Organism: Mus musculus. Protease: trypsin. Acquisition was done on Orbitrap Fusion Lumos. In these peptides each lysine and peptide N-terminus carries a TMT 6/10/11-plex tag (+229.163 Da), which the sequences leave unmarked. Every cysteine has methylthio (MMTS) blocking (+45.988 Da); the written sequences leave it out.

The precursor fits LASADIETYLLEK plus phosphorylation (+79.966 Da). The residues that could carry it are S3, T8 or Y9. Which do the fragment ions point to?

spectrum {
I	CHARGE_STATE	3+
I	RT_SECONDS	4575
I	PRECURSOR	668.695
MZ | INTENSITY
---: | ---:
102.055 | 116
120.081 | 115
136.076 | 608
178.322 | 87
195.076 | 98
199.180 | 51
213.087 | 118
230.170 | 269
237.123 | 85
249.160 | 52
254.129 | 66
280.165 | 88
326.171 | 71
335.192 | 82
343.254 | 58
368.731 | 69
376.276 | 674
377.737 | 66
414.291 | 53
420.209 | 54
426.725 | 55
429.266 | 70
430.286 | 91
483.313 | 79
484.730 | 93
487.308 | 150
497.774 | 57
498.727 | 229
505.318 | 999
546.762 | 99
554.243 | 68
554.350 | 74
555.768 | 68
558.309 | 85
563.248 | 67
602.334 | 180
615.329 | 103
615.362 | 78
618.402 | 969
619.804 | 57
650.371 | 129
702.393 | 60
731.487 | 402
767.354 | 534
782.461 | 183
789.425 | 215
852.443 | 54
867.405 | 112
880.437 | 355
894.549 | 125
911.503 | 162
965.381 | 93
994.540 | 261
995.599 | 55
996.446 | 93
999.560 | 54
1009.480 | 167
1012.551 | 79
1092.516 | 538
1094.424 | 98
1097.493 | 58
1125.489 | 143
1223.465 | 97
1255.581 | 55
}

b5 at 767.354, b6 at 880.437 and b7 at 1009.480 can be matched with the modification on S3, but not with it on T8. The assignment to S3 agrees with b5 at 767.354, b6 at 880.437 and b7 at 1009.480, while the assignment to Y9 does not. The modification is on S3: LAS[Phospho]ADIETYLLEK.

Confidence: confident, 99%
Interpreted peaks:
  505.318 y2
  618.402 y3
  376.276 y1
  136.076 immonium Y
  1092.516 b8-H2O
  767.354 b5
  731.487 y4
  880.437 b6
  230.170 intact tag
  782.461 b6-H3PO4
  1009.480 b7
  911.503 b7-H3PO4
  487.308 y2-H2O
  894.549 y5
  102.055 immonium E
  483.313 b3-H3PO4
  1012.551 b8-H3PO4
  554.350 b4-H3PO4
  343.254 b1
  995.599 y6
  1255.581 b9-H2O
  852.443 a6
  414.291 b2